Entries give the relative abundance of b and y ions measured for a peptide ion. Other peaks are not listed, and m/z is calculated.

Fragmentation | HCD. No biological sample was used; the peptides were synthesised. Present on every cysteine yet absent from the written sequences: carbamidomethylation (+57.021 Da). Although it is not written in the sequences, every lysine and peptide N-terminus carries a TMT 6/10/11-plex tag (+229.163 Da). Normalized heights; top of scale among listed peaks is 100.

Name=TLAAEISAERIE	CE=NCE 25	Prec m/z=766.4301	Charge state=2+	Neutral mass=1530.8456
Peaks
m/z 148.060 I 5 y1
m/z 261.145 I 9 y2
m/z 331.218 I 25 b1
m/z 417.246 I 21 y3
m/z 444.302 I 22 b2
m/z 515.339 I 22 b3
m/z 586.376 I 13 b4
m/z 636.361 I 62 b10 2+
m/z 692.904 I 100 b11 2+
m/z 704.357 I 11 y6
m/z 715.419 I 31 b5
m/z 817.441 I 31 y7
m/z 828.503 I 21 b6
m/z 946.484 I 9 y8
m/z 1017.521 I 15 y9
m/z 1088.558 I 13 y10
m/z 1115.615 I 15 b9
m/z 1201.642 I 14 y11

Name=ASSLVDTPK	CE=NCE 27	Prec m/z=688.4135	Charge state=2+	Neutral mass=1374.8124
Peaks
m/z 301.207 I 15 b1
m/z 376.276 I 12 y1
m/z 388.239 I 7 b2
m/z 473.328 I 30 y2
m/z 475.271 I 7 b3
m/z 574.376 I 100 y3
m/z 588.355 I 17 b4
m/z 687.424 I 15 b5
m/z 689.403 I 47 y4
m/z 788.472 I 11 y5
m/z 802.451 I 76 b6
m/z 901.556 I 3 y6
m/z 903.498 I 12 b7
m/z 988.588 I 3 y7
m/z 1075.620 I 7 y8

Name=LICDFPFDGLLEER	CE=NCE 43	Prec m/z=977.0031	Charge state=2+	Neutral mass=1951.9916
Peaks
m/z 175.119 I 55 y1
m/z 304.162 I 47 y2
m/z 343.254 I 83 b1
m/z 433.204 I 9 y3
m/z 456.338 I 28 b2
m/z 546.288 I 6 y4
m/z 616.369 I 9 b3
m/z 716.394 I 100 y6
m/z 731.396 I 67 b4
m/z 831.421 I 3 y7
m/z 878.464 I 19 b5
m/z 1075.542 I 8 y9
m/z 1222.610 I 15 y10
m/z 1237.612 I 5 b8
m/z 1294.634 I 5 b9

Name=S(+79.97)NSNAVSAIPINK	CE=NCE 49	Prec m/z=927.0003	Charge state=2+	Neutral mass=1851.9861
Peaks
m/z 376.276 I 100 y1
m/z 397.169 I 17 b1
m/z 490.319 I 79 y2
m/z 511.211 I 31 b2
m/z 603.403 I 21 y3
m/z 700.456 I 79 y4
m/z 712.286 I 19 b4
m/z 783.324 I 10 b5

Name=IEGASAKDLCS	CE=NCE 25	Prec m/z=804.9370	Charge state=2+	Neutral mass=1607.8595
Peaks
m/z 266.081 I 3 y2
m/z 343.254 I 20 b1
m/z 472.297 I 25 b2
m/z 529.318 I 3 b3
m/z 558.345 I 10 b7 2+
m/z 600.355 I 7 b4
m/z 615.858 I 100 b8 2+
m/z 672.400 I 25 b9 2+
m/z 687.387 I 7 b5
m/z 752.416 I 35 b10 2+
m/z 758.425 I 4 b6
m/z 851.449 I 5 y5
m/z 922.487 I 6 y6
m/z 1009.519 I 5 y7
m/z 1137.577 I 15 y9
m/z 1266.620 I 9 y10